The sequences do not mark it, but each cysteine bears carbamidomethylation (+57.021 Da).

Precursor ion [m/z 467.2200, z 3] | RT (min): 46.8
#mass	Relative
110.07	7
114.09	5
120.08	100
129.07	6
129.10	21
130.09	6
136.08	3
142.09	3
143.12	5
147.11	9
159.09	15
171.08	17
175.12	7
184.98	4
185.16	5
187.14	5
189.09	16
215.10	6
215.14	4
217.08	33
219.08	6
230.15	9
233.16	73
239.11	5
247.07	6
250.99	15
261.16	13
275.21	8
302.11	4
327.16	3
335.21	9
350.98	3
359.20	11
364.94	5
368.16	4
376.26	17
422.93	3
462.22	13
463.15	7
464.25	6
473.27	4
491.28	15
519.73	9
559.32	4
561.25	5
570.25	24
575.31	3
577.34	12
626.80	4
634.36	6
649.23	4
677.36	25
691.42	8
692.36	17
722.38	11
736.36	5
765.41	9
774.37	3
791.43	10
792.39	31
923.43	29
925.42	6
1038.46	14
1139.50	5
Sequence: FITDMDWDTKK
ID confidence: 90%
Error: -7.7 ppm
Explained intensity: 70%
From protein: Beta,beta-carotene 15,15'-dioxygenase (BCO1, Q9HAY6)
Residues: 517-527
Organism: Homo sapiens
Observed mass: 1398.638 Da
Residues whose order the peaks leave open: none
Peak annotations:
147.11 y(1)
275.21 y(2)
376.26 y(3)
491.28 y(4)
677.36 y(5)
792.39 y(6)
923.43 y(7)
462.22 y(7)^2
1038.46 y(8)
519.73 y(8)^2
1139.50 y(9)
570.25 y(9)^2
626.80 y(10)^2
261.16 b(2)
129.10 y(1)-H2O
130.09 y(1)-NH3
473.27 y(4)-H2O
774.37 y(6)-H2O
561.25 y(9)-H2O^2
233.16 a(2)
187.14 int(IT-CO)
189.09 int(TD-CO)
215.14 int(IT)
217.08 int(TD)
219.08 int(DM-CO)
230.15 int(TK)
247.07 int(DM)
302.11 int(DW)
463.15 int(TDMD)
120.08 imm. F
159.09 imm. W

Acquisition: The analysed material came from Homo sapiens. Precursors were fragmented using HCD.